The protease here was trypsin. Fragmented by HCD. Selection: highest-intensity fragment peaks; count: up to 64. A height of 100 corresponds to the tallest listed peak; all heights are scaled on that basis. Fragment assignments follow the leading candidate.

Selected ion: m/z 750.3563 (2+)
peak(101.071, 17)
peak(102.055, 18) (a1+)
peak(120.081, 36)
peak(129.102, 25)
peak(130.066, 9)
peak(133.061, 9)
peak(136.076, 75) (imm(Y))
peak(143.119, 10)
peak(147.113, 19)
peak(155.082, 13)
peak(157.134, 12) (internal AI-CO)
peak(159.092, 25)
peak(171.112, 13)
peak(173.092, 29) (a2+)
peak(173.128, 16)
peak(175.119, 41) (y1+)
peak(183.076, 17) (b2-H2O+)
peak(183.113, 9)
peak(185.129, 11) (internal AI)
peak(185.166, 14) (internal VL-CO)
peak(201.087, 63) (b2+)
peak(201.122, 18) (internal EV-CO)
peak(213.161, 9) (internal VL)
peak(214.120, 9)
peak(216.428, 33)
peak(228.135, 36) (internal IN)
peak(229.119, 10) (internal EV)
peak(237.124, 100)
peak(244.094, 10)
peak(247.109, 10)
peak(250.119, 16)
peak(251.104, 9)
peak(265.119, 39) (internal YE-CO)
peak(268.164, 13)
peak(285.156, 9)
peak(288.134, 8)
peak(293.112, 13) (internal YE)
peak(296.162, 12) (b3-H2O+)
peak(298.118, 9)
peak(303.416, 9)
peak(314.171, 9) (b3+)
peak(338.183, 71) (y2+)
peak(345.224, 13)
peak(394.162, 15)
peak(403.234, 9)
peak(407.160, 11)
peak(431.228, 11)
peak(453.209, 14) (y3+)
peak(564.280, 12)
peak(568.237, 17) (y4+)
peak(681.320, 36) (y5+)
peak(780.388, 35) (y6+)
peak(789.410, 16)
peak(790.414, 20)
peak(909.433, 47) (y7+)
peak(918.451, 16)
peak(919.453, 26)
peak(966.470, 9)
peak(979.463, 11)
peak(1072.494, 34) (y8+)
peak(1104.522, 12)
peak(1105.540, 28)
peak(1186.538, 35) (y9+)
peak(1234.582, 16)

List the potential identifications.
EAINYEVLDDYR
Match confidence: 99%

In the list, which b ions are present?
b2 and b3.

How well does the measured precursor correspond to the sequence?
A theoretical m/z of 750.3543 puts the error at +2.7 ppm.

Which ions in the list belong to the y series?
y1, y2, y3, y4, y5, y6, y7, y8 and y9.

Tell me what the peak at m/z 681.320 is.
Ion y5+ is the peak at m/z 681.320: the last 5 residues (LDDYR), charge 1+.